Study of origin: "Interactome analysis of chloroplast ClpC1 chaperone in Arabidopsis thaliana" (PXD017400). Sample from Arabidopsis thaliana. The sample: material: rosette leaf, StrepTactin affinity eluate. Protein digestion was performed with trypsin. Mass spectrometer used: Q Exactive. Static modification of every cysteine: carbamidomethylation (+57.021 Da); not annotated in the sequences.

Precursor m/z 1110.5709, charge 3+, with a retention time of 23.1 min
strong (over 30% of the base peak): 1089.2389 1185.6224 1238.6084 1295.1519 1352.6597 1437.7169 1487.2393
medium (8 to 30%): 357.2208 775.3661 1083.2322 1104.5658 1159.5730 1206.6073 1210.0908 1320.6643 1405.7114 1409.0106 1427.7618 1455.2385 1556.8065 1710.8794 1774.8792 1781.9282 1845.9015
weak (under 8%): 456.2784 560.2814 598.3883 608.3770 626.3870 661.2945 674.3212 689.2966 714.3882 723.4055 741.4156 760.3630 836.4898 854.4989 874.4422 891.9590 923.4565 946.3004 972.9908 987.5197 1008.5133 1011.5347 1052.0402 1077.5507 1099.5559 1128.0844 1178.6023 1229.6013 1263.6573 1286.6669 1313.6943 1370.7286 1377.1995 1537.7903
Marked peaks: y11 (1185.6224), y29 2+ (1437.7169), y27 2+ (1352.6597), y30 2+ (1487.2393), y25 2+ (1238.6084), prec-CH4SO 3+ (1089.2389), y26 2+ (1295.1519), prec-H2O 3+ (1104.5658), y29-CH4SO 2+ (1405.7114), y27-CH4SO 2+ (1320.6643), y14 (1427.7618), y25-CH4SO 2+ (1206.6073), y15 (1556.8065), y17 (1774.8792), y24 2+ (1210.0908), y23 2+ (1159.5730), y18 (1845.9015), y7 (775.3661), y17-CH4SO (1710.8794), y8 (874.4422), b7 (741.4156), b28-NH3 2+ (1377.1995), b8 (854.4989), y18 2+ (923.4565), b4 (456.2784), b6-H2O (608.3770), y25-H2O 2+ (1229.6013), y19 2+ (972.9908), b6 (626.3870), y13 (1370.7286), y20 2+ (1008.5133), y12 (1313.6943), y21 2+ (1052.0402), y9 (987.5197), y14 2+ (714.3882), y5 (560.2814), b7-H2O (723.4055), a6 (598.3883), y6 (674.3212), b8-H2O (836.4898)
Candidate peptides:
#1 EKVVGIDLGTTNSAVAAM[+15.9949]EGGKPTIVTNAEGQR (prob. 99%)
Bond coverage: 22 of 32
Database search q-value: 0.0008
Order taken from the database: E1-V3, G5-I6, T11-N12, A17-M18, P23-T24, A29-R33